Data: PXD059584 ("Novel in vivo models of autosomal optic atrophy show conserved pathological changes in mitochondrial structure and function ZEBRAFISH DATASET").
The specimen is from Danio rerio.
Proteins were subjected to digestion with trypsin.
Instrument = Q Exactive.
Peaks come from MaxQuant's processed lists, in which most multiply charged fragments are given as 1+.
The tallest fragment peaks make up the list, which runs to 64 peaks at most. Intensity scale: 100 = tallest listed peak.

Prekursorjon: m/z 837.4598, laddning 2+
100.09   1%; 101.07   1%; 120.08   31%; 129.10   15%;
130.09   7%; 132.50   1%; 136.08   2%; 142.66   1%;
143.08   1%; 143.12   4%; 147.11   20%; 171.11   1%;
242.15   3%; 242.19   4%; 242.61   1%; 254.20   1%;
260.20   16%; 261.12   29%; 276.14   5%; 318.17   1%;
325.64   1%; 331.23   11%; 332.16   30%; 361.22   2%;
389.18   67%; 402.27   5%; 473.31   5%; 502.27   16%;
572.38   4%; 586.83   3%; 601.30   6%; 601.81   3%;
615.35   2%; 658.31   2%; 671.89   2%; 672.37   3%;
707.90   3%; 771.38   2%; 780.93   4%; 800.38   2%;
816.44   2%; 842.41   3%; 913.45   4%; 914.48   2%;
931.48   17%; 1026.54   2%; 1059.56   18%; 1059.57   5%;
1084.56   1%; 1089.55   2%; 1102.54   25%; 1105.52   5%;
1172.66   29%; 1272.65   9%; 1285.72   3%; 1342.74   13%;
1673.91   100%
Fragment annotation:
ion	m/z
y1 +K	147.11
y2 +L	260.20
y3 +A	331.23
y4 +A	402.27
y5 +A	473.31
y6 +V	572.38
y8 +ED	816.44
y9 +D	931.48
y10 +K	1059.57
y11 +L	1172.66
y11^2+	586.83
y15^2+	780.93
b2 +[Acetyl]-AF	261.12
b3 +A	332.16
b4 +G	389.18
b5 +I	502.27
b6 +L	615.35
b10	1102.54
b11^2+ +V	601.30
b12 +A	1272.65
y1-H2O	129.10
y1-NH3	130.09
y2-H2O	242.19
y9-H2O	913.45
p	1673.91
internal-AA	143.08
internal-GI-CO	143.12
internal-GI	171.11
internal-AGI	242.15
internal-FAG	276.14
F immonium	120.08
Best match: [Acetyl]-AFAGILKDEDVAAALK - 99%
Theoretical neutral mass: 1672.9036 Da
Precursor error: +0.9 ppm
From protein: Parvalbumin-2 (pvalb2, Q9I8V0)
Position in protein: 2-17
Measured neutral mass: 1672.905 Da
Residues whose order the peaks leave open: E9-D10